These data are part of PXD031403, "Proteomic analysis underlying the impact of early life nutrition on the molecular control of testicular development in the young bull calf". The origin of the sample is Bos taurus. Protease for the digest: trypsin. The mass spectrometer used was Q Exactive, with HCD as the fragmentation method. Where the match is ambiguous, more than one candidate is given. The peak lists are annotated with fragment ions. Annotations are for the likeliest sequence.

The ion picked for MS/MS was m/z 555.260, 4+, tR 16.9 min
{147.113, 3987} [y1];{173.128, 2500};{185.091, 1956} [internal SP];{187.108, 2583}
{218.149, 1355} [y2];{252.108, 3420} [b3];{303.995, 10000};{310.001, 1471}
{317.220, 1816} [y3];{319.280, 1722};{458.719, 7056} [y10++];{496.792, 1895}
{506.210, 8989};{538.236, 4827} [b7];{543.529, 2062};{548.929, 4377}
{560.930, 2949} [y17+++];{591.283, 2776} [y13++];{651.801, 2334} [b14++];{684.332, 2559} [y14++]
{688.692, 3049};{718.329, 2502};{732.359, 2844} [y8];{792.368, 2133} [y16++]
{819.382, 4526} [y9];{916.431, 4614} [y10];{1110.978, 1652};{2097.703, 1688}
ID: GGHGAASPSEK[+58.0055]GAHPSGGADDVAK
Assignment confidence: 0.40
Alternative assignments: nothing close
Observed mass: 2217.011 Da